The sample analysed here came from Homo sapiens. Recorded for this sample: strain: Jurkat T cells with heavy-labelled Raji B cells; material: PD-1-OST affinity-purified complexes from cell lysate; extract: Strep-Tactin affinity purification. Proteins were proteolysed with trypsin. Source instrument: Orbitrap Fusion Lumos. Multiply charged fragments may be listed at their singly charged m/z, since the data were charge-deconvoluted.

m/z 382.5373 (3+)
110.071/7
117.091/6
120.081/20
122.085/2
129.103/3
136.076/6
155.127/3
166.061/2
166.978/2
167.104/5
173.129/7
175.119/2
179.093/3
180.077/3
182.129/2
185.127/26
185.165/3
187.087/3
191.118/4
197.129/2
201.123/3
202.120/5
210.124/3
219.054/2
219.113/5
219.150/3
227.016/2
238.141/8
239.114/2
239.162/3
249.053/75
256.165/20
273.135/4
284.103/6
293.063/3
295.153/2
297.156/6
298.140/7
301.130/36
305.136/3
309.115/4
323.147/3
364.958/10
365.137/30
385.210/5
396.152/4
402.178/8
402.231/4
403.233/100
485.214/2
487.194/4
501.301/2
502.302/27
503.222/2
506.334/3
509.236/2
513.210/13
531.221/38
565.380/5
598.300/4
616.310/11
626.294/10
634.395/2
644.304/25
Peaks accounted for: 185.127 (y1) | 256.165 (y2) | 403.233 (y3) | 202.120 (y3^2) | 502.302 (y4) | 301.130 (b2) | 402.178 (b3) | 531.221 (b4) | 644.304 (b5) | 513.210 (b4-18) | 626.294 (b5-18) | 273.135 (a2) | 503.222 (a4) | 616.310 (a5) | 191.118 (internal FA-28) | 219.113 (internal FA) | 239.114 (internal HT) | 110.071 (imm H) | 120.081 (imm F) | 136.076 (imm Y)
Sequence: YHTEIVFAR(+10)
How sure: near certain
Lower-ranked matches: none
Molecular formula: C47[13C]6H78N10[15N]4O14
Calculated monoisotopic mass: 1144.5905 Da
Precursor error: -0.3 ppm
Explained intensity: 59%
Bonds covered: 7 of 8
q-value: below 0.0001
Protein's organism: Homo sapiens
Stretches of unproven order: Y1-H2